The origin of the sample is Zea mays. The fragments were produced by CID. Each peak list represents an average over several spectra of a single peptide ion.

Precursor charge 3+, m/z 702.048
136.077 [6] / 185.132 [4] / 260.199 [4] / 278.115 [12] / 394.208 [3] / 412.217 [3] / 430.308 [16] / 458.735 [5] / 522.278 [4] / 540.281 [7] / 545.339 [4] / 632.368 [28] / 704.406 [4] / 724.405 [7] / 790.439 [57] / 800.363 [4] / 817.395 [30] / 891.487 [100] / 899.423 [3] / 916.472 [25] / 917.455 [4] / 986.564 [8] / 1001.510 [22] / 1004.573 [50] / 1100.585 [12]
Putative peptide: IAPAGSVGAYNVLTSASDGLLK (very likely)
Modified residues: none | Formula: C93H154N24O31 | Share of listed intensity explained: 79% | Bond coverage: 10 of 21 | Residues the ladder does not order: I1-A2, P3-A9, Y10-N11, S15-A16, G19-L20, L21-K22
Identified fragments:
* 891.49 = y9
* 790.44 = y8
* 1004.57 = y10
* 632.37 = y6
* 1001.51 = b11
* 430.31 = y4
* 278.12 = int. YN
* 1100.59 = b12
* 986.56 = y10-18
* 724.41 = b9
* 136.08 = Y immonium
* 545.34 = y5
* 260.20 = y2
* 185.13 = b2
* 412.22 = int. PAGSV